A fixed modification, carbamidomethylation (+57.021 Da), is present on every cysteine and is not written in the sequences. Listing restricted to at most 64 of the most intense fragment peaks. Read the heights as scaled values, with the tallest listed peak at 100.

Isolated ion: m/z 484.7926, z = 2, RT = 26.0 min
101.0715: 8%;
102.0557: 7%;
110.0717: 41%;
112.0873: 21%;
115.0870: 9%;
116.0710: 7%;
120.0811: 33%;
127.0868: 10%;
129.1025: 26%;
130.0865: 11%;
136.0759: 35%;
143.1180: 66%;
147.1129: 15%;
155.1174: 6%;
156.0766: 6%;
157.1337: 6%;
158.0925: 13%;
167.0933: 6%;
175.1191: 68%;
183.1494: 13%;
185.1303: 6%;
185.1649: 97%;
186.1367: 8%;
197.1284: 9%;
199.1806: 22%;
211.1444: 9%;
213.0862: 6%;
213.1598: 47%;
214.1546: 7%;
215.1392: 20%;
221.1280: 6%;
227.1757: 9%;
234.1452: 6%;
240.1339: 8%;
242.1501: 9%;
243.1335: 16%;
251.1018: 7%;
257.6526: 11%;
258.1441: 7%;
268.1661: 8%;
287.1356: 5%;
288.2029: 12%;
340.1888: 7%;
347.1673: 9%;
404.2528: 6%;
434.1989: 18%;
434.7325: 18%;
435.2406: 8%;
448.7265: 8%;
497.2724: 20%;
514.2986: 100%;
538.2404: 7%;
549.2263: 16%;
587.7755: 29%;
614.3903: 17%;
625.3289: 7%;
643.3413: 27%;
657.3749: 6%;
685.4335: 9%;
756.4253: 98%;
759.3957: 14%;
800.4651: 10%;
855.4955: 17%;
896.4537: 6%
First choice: IVIEPLER
Confidence in the match: confident, 99%
Elemental formula: C44H77N11O13 | Calculated mass: 967.5702 Da | Mass error: +0.4 ppm | Matched intensity: 50% | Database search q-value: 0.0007 | Order not fixed by the main ion series: P5-E7
What each peak is:
ion	m/z
y4+	514.2986
y6+	756.4253
a2+	185.1649
y1+	175.1191
b2+	213.1598
y5+	643.3413
imm R-NH3	112.0873
int IE-CO	215.1392
y4-NH3+	497.2724
y7+	855.4955
int IE	243.1335
y1-NH3+	158.0925
int PL-CO	183.1494
y4++	257.6526
int PL	211.1444
int IEP	340.1888
y5-H2O+	625.3289
imm E	102.0557
y2-NH3+	287.1356

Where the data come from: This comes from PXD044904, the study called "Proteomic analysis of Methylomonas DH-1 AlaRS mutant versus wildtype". organism=Methylomonas sp. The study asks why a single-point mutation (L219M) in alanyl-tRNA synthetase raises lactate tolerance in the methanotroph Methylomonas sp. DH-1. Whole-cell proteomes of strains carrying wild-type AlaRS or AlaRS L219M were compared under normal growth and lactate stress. Recorded for this sample: strain: DH-1; material: cells; medium: nitrate mineral salts medium with 20% methane. Protease for the digest: trypsin. For these measurements the instrument was Q Exactive Plus and fragmentation was done by HCD.